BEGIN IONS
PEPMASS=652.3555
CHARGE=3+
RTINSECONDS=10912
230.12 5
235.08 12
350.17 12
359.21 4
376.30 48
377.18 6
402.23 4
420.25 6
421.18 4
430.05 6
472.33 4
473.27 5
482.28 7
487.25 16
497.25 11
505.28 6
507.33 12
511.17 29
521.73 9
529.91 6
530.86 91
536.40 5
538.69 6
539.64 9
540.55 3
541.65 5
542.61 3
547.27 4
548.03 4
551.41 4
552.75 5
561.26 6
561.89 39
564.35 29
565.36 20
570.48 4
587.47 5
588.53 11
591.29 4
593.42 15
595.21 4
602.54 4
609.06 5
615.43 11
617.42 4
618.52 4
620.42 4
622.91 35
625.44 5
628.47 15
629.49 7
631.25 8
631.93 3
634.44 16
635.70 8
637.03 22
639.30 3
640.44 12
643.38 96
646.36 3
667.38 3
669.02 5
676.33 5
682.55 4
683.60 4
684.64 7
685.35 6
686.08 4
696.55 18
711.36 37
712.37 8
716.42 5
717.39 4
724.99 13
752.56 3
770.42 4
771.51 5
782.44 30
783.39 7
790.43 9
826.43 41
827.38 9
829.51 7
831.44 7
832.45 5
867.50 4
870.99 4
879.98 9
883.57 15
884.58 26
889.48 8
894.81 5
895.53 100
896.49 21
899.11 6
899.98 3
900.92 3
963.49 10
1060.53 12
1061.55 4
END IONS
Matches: {"(tmt)-FYT(fo)LIPHDFGMK(tmt)": "90%"}
Theoretical neutral mass: 1954.0428 Da | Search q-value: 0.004 | Measured neutral mass: 1954.045 Da
Assigned peaks: 895.53: b5, 530.86: y7^2, 376.30: y1, 826.43: y5, 711.36: y4, 622.91: b8^2, 782.44: b4, 564.35: y3, 896.49: b5 iso1, 696.55: b9^2, 724.99: b10^2, 1060.53: y7, 507.33: y2, 497.25: b6^2, 963.49: y6, 827.38: y5 iso1, 712.37: y4 iso1, 482.28: y6^2, 783.39: b4 iso1, 587.47: y8^2, 1061.55: y7 iso1

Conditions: The material is from Homo sapiens. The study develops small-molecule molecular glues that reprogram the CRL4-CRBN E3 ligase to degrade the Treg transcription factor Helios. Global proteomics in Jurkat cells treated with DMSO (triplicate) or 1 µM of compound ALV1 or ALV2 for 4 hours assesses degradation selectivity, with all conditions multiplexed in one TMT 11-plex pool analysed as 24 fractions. Experimental condition: run type: fraction series; strain: Jurkat; material: cells; health: T-cell acute lymphoblastic leukemia cell line; time: 4 hours; tmt channels: vehicle (DMSO) x3, ALV1 1 µM, ALV2 1 µM; fraction: 2. Digest: trypsin. Fragmentation was carried out by CID, with Orbitrap Fusion Lumos as the instrument. Fragments were measured at unit resolution, so match them within 0.5 m/z.